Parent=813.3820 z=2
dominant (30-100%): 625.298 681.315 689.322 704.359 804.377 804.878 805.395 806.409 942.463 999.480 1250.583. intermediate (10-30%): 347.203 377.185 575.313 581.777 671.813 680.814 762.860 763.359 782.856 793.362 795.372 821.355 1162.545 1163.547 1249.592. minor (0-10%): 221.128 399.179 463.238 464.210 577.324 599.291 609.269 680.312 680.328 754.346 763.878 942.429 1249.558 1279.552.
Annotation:
m/z 805.40: y7
m/z 689.32: y12 2+
m/z 804.88: p-NH3 2+
m/z 999.48: y9
m/z 942.46: y8
m/z 625.30: y11 2+
m/z 804.38: p-H2O 2+
m/z 704.36: y6
m/z 681.32: y12-NH3 2+ M+1
m/z 680.81: y12-NH3 2+
m/z 763.36: y13 2+ M+1
m/z 1249.59: y11
m/z 821.36: b7
m/z 1163.55: y10 M+1
m/z 1162.55: y10
m/z 793.36: a7
m/z 377.19: b3
m/z 347.20: y3
m/z 762.86: y13 2+
m/z 581.78: y10 2+
m/z 575.31: y5
m/z 221.13: a2
m/z 609.27: b5-H2O
m/z 1279.55: b11
m/z 754.35: y13-NH3 2+
m/z 680.31: y12-H2O 2+
m/z 464.21: b4
Interpretation: TFQSYGHTELDTAR (99%)
PTMs: none
Bond coverage: 10 of 13
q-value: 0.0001
Precursor neutral mass: 1624.749 Da

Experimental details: Biological source: Adineta vaga. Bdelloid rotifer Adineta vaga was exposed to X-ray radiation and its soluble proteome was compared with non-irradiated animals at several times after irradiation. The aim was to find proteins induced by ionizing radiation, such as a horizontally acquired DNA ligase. Recorded for this sample: material: whole animal soluble protein extract. Proteins were subjected to digestion with trypsin. Instrument | timsTOF Pro.